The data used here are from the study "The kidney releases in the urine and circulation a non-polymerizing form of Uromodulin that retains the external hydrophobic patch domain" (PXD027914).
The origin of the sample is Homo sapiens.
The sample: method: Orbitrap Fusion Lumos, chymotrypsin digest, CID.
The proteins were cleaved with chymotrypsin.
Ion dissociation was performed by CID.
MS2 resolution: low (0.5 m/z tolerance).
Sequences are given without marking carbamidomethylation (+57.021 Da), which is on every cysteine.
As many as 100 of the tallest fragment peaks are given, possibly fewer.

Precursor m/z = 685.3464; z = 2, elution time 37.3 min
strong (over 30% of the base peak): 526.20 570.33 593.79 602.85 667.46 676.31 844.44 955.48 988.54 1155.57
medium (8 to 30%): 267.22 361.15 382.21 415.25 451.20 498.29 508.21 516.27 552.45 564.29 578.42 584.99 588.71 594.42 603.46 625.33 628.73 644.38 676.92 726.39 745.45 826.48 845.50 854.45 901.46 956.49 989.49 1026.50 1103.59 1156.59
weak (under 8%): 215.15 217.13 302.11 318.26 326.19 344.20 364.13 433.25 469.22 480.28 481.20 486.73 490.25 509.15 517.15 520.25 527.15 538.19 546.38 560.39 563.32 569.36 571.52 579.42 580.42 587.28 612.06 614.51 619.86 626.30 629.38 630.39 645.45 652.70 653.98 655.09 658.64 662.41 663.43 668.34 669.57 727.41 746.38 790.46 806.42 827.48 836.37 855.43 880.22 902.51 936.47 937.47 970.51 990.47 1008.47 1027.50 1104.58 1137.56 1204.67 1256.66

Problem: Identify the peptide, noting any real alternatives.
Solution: ITEATKTVGSDTF
P(correct): 99%

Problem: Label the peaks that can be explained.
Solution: 676.31 is prec-H2O^2+ | 844.44 is b8 | 602.85 is b12^2+ | 526.20 is y5 | 988.54 is b10 | 955.48 is y9 | 1155.57 is y11 | 854.45 is y8 | 625.33 is y6 | 901.46 is b9 | 1026.50 is y10 | 1103.59 is b11 | 745.45 is b7 | 826.48 is b8-H2O | 508.21 is y5-H2O | 578.42 is y11^2+ | 845.50 is b8 13C | 726.39 is y7 | 644.38 is b6 | 498.29 is b5-H2O | 628.73 is y12^2+ | 267.22 is y2 | 1156.59 is y11 13C | 415.25 is b4 | 552.45 is b11^2+ | 382.21 is y3 | 989.49 is b10 13C | 956.49 is y9 13C | 516.27 is b5 | 451.20 is y4-H2O | 469.22 is y4 | 902.51 is b9 13C | 1204.67 is b12 | 855.43 is y8 13C | 326.19 is b3-H2O | 215.15 is b2 | 1104.58 is b11 13C | 527.15 is y5 13C | 746.38 is b7 13C | 1027.50 is y10 13C | 1137.56 is y11-H2O | 645.45 is b6 13C | 1008.47 is y10-H2O | 364.13 is y3-H2O | 1256.66 is y12 | 970.51 is b10-H2O | 836.37 is y8-H2O | 344.20 is b3 | 517.15 is b5 13C